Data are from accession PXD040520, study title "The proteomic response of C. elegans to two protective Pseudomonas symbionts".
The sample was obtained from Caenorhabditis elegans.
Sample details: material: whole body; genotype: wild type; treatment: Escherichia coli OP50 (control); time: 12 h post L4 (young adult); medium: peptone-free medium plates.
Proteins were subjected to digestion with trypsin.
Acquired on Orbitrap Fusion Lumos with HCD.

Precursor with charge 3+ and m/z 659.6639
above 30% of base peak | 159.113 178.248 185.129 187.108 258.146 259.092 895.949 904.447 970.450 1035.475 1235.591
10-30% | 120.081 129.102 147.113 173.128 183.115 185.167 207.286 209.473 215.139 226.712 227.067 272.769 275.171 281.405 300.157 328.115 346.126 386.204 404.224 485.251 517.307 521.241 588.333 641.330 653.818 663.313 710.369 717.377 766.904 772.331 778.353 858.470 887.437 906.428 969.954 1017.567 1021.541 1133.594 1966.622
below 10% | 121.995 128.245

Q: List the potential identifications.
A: SVEEILASLEKDGSDWAK
ID confidence: 99%

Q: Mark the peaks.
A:
- 129.102: y1-18
- 147.113: y1
- 159.113: a2
- 187.108: b2
- 404.224: y3
- 653.818: y12^2+
- 663.313: y6
- 710.369: y13^2+
- 766.904: y14^2+
- 887.437: y16-17^2+
- 895.949: y16^2+
- 906.428: y8
- 1035.475: y9
- 1235.591: y11

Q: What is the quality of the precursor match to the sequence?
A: Error in ppm: -2.0 (calculated m/z 659.6652).

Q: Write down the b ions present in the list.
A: b2.